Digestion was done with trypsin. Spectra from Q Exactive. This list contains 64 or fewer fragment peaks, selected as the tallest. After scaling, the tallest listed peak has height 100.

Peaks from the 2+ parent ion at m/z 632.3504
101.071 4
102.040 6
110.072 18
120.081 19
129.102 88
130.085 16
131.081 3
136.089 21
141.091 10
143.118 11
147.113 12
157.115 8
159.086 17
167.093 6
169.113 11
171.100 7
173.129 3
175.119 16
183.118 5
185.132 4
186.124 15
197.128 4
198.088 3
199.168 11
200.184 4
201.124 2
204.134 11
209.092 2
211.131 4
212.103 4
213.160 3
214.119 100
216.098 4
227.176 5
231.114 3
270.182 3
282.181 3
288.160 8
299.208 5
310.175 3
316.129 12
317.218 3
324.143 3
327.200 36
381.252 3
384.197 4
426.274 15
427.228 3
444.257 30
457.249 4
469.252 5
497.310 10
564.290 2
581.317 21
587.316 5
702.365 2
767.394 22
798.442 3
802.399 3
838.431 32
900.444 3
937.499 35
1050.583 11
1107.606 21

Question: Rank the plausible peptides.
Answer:
- (cam)-VGIVAWHPTAR (90%)

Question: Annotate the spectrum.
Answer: 110.072: immonium H, 129.102: a1, 175.119: y1, 186.124: a2, 213.160: internal IV, 214.119: b2, 270.182: internal GIV, 299.208: a3, 324.143: internal WH, 327.200: b3, 384.197: y6^2, 426.274: b4, 427.228: y4-17, 444.257: y4, 469.252: y8^2, 497.310: b5, 564.290: y5-17, 581.317: y5, 767.394: y6, 838.431: y7, 937.499: y8, 1050.583: y9, 1107.606: y10

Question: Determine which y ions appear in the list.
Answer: y1, y4, y5, y6, y7, y8, y9 and y10.